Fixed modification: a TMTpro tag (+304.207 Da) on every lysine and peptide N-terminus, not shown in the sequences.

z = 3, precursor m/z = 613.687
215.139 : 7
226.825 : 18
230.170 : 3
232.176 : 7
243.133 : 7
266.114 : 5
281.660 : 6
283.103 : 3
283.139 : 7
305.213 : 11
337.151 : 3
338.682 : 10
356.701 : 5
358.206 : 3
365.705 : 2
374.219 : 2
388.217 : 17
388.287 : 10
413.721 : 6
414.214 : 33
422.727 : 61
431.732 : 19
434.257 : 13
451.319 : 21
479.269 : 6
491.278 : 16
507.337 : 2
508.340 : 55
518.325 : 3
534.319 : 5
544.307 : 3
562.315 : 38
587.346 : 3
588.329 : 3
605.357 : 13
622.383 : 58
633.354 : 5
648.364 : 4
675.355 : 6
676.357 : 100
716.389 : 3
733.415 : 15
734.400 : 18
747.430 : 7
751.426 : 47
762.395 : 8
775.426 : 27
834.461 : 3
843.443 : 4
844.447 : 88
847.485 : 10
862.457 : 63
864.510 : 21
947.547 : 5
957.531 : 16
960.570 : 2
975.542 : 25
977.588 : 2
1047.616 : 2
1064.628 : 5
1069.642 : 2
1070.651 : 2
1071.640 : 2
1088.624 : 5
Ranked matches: {"EGANVSIIENGK": 0.99}
Modified residues: only the fixed ones | Formula: C67[13C]14H137N17[15N]4O26 | Share of listed intensity explained: 72% | Backbone bonds with an ion: 11 of 11 | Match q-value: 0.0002
Fragment matches: 451.319 y1, 508.340 y2, 622.383 y3, 751.426 y4, 864.510 y5, 977.588 y6, 1064.628 y7, 434.257 b1, 491.278 b2, 562.315 b3, 676.357 b4, 775.426 b5, 862.457 b6, 975.542 b7, 1088.624 b8, 605.357 y3-NH3, 733.415 y4-H2O, 734.400 y4-NH3, 847.485 y5-NH3, 960.570 y6-NH3, 544.307 b3-H2O, 844.447 b6-H2O, 957.531 b7-H2O, 534.319 a3, 648.364 a4, 747.430 a5, 834.461 a6, 947.547 a7, 215.139 IE-CO internal, 243.133 IE internal, 305.213 whole tag

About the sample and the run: The proteins underwent trypsin digestion. The instrument was Orbitrap Fusion Lumos.